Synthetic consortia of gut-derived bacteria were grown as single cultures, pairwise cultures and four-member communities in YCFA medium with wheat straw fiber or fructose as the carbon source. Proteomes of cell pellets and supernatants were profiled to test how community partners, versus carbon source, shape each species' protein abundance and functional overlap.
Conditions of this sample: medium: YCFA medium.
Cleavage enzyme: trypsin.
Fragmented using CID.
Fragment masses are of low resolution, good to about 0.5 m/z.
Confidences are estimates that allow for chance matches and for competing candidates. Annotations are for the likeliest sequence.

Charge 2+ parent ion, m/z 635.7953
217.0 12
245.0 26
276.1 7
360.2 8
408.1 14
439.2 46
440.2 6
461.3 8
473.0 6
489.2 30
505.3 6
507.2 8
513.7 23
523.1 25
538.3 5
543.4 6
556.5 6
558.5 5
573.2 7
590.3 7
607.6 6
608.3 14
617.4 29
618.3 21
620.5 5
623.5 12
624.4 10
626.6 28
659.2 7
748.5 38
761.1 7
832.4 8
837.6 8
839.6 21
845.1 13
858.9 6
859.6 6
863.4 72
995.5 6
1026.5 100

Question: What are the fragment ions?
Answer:
276.1 y_2 +EK
439.2 y_3 +Y
538.3 y_4 +V
748.5 y_6 +LP
863.4 y_7 +D
1026.5 y_8 +Y
513.7 y_8++
245.0 b_2 +DE
408.1 b_3 +Y
523.1 b_4 +D
832.4 b_7 +LPV
995.5 b_8 +Y
217.0 a_2
626.6 parent-H2O++
440.2 y_3 iso1

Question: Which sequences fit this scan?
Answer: DEYDLPVYEK
Confidence: 99%

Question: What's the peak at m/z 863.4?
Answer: The ion y_7 gives the peak at m/z 863.4; it corresponds to the last 7 residues (DLPVYEK), charge 1+.

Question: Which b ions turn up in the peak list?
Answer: b2, b3, b4, b7 and b8.

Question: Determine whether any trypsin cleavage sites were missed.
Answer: Count: 0.

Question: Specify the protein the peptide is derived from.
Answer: Phosphoribosylformylglycinamidine synthase (SAMN02745229_03150, A0A1M6BFQ8, Butyrivibrio fibrisolvens), residues 847 to 856.